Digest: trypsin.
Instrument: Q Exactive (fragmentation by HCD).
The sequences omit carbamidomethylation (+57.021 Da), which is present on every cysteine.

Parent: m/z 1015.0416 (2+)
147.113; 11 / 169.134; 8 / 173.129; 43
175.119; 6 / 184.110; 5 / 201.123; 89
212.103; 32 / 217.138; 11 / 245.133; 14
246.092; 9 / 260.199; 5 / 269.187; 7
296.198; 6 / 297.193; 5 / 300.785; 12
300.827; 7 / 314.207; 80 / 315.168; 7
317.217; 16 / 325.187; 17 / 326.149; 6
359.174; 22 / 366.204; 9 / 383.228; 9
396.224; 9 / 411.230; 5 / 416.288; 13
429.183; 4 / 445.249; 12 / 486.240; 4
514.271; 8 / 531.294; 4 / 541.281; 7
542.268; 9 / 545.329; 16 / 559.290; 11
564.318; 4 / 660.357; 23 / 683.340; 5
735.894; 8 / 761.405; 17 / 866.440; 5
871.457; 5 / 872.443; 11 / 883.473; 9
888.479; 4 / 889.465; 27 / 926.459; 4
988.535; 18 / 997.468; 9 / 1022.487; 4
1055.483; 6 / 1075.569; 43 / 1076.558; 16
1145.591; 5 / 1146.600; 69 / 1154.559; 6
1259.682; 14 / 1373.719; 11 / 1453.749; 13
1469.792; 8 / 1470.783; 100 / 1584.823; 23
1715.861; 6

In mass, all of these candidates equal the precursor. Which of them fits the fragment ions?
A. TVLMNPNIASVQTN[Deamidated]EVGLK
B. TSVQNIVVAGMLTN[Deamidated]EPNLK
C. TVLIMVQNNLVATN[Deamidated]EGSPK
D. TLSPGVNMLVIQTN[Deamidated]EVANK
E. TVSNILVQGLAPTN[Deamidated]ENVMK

The answer is A.

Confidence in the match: almost certain
Peak assignments: [(147.113, "y1"), (173.129, "a2"), (184.110, "internal-NP-CO"), (201.123, "b2"), (212.103, "internal-NP"), (217.138, "internal-LM-CO"), (245.133, "internal-LM"), (246.092, "internal-MN"), (260.199, "y2"), (296.198, "b3-H2O"), (314.207, "b3"), (315.168, "internal-SVQ"), (317.217, "y3"), (325.187, "internal-PNI"), (326.149, "internal-NPN"), (359.174, "internal-LMN"), (396.224, "internal-PNIA"), (416.288, "y4"), (445.249, "b4"), (531.294, "a5"), (541.281, "b5-H2O"), (542.268, "b5-NH3"), (545.329, "y5"), (559.290, "b5"), (660.357, "y6"), (735.894, "y14²⁺"), (761.405, "y7"), (866.440, "b8-NH3"), (871.457, "y8-H2O"), (872.443, "y8-NH3"), (883.473, "b8"), (889.465, "y8"), (988.535, "y9"), (1075.569, "y10"), (1146.600, "y11"), (1259.682, "y12"), (1373.719, "y13"), (1453.749, "y14-NH3"), (1470.783, "y14"), (1584.823, "y15"), (1715.861, "y16")]